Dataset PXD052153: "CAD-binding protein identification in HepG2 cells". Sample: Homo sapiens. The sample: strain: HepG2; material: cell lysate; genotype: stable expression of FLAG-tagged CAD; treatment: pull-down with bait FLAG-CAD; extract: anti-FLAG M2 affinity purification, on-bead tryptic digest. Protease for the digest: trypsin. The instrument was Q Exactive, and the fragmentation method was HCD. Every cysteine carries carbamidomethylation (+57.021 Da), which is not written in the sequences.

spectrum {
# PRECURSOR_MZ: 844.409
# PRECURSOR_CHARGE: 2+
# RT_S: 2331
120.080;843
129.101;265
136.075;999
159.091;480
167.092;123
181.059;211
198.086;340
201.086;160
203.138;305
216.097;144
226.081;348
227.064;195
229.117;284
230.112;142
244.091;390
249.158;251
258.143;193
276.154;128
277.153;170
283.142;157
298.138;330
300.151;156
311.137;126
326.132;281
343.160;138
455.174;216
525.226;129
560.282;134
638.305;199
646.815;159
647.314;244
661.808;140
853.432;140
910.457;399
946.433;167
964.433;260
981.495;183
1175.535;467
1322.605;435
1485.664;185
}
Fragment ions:
m/z 203.138: y2
m/z 946.433: b8
m/z 1175.535: b10
m/z 1322.605: b11
m/z 661.808: b11 2+
m/z 1485.664: b12
m/z 120.080: Imm-F
m/z 136.075: Imm-Y
Best match: KDTLTEEETQFYIA
Match probability: 0.75